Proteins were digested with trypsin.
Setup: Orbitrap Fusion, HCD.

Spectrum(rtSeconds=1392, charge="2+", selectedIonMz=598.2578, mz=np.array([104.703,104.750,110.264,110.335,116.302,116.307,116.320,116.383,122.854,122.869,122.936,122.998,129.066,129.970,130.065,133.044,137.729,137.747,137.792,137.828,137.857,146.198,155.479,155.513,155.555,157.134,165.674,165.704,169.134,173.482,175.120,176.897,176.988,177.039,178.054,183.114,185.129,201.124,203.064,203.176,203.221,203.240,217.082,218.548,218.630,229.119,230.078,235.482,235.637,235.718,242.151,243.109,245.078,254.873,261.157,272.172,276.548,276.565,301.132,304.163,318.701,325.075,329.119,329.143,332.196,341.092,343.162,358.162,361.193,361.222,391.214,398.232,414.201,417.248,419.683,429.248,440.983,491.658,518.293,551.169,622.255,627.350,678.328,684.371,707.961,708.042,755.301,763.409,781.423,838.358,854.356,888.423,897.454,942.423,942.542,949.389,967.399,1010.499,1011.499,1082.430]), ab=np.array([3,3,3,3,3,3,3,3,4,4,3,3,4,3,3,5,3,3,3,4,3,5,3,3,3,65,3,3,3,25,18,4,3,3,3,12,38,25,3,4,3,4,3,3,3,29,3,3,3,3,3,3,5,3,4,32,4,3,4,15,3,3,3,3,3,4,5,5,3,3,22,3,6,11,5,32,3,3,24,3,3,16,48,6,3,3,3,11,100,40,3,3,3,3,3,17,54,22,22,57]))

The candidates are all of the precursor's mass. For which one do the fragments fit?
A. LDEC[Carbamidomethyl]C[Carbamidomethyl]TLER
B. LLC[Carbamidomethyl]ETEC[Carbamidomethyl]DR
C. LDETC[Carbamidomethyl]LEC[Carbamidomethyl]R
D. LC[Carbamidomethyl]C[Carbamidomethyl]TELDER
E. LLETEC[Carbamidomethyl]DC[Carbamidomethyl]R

LDEC[Carbamidomethyl]C[Carbamidomethyl]TLER, option A. Matching b and y ions: 11 for A, 2 for B, 7 for C, 3 for D and 2 for E.

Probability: 0.99
Interpreted peaks:
- 133.044: immonium C(cam)
- 175.120: y1
- 201.124: a2
- 229.119: b2
- 304.163: y2
- 358.162: b3
- 417.248: y3
- 419.683: y6 2+
- 518.293: y4
- 678.328: y5
- 838.358: y6
- 949.389: y7-H2O
- 967.399: y7
- 1082.430: y8
Looks chimeric with: ALGGDPGPTPAGGK, 2+, precursor 597.81. Ions: b2 185.129, b3 242.151, y3 261.157, y4 332.196, b5 414.201, y5 429.248, y7 627.350, y8 684.371, y9 781.423, y12 1010.499